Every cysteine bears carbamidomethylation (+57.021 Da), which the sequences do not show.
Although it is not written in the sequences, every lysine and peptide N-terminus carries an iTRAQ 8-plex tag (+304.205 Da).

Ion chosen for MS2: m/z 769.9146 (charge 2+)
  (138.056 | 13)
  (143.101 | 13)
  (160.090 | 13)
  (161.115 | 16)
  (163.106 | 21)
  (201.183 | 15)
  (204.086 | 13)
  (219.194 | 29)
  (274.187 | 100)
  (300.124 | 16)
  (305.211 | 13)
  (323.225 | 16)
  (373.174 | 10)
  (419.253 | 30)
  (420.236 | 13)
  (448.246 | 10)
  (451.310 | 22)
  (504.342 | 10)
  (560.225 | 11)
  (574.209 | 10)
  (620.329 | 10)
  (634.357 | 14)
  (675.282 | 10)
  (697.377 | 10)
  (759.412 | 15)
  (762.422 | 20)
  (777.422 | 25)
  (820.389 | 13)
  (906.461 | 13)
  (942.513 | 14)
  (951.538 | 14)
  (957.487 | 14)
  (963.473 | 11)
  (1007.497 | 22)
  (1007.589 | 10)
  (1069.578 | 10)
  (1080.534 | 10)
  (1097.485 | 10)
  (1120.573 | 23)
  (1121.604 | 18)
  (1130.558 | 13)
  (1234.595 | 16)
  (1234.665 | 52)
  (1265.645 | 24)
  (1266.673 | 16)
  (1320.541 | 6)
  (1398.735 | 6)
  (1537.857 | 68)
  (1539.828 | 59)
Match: NITESTVTDVR (confident)
PTMs: only the fixed ones | Formula: C57[13C]7H111N18[15N]O24 | Backbone bonds with an ion: 5 of 10 | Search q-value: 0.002 | Precursor neutral mass: 1537.815 Da
Fragment ions: 274.187 y2, 305.211 tag ion, 419.253 b1, 504.342 a2, 759.412 y7-H2O, 762.422 b4, 777.422 y7, 906.461 y8, 1007.497 y9, 1120.573 y10, 1265.645 b9

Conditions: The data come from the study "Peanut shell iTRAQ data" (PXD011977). The origin of the sample is Arachis hypogaea. Sample details: run type: fraction series; material: shell; extract: high-pH reversed-phase peptide fraction; itraq channels: mixed treatment conditions. Enzyme: trypsin. Data were collected on TripleTOF 5600.